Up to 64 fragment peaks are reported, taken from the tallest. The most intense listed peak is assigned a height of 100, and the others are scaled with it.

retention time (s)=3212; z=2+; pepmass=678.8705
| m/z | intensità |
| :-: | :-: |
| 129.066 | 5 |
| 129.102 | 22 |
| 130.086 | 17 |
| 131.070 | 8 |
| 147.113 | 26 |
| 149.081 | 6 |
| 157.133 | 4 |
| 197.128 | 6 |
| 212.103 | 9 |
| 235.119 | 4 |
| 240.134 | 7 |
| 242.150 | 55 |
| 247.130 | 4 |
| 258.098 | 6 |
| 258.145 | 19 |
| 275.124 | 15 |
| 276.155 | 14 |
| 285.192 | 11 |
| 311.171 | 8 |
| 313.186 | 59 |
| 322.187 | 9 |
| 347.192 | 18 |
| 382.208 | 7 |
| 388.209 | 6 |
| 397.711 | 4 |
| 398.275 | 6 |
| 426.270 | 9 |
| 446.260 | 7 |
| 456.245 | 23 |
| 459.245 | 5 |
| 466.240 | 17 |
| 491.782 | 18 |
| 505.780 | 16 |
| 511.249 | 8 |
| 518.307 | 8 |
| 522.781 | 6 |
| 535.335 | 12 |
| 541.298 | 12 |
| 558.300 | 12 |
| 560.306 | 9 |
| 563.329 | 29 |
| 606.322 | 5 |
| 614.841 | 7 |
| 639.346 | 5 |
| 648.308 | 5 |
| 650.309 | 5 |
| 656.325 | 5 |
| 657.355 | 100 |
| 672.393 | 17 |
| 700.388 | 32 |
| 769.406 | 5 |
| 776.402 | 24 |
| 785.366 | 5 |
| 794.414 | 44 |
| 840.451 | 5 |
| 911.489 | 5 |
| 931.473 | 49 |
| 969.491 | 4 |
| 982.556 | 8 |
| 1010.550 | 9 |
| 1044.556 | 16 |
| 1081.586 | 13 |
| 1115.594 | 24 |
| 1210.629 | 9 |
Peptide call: GAIAIHHPNVAEK, confident
Elemental formula: C60H97N19O17
Mass error: -3.3 ppm
Explained intensity: 89%
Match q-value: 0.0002
From protein: Protease 1 (P15636)
Specificity: one end was not made by the enzyme
Residues the ladder does not order: G1-A2
Peak annotations:
657.36 → y6
313.19 → b4
242.15 → b3
931.47 → y8
794.41 → y7
700.39 → b7
563.33 → b6
147.11 → y1
1115.59 → y10
776.40 → y7-18
456.25 → b9^2
129.10 → y1-18
258.15 → y2-18
347.19 → y3
672.39 → a7
130.09 → y1-17
466.24 → y8^2
505.78 → b10^2
1044.56 → y9
275.12 → HH internal
276.16 → y2
1081.59 → b11
535.34 → a6
541.30 → b11^2
558.30 → y10^2
285.19 → a4
1210.63 → b12
322.19 → AIH internal
1010.55 → b10
426.27 → b5
560.31 → y5
212.10 → PN internal
511.25 → PNVAE internal
311.17 → PNV internal
982.56 → a10
382.21 → PNVA internal
614.84 → y11^2
446.26 → y4
388.21 → IHH internal
522.78 → y9^2
398.28 → a5
129.07 → b2
459.25 → AIHH internal
639.35 → y6-18
911.49 → b9
247.13 → HH-28 internal
397.71 → y7^2
235.12 → HP internal

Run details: Species: Marchantia polymorpha. The proteins had been digested by trypsin. For these measurements the instrument was Orbitrap Exploris 480 and fragmentation was done by HCD.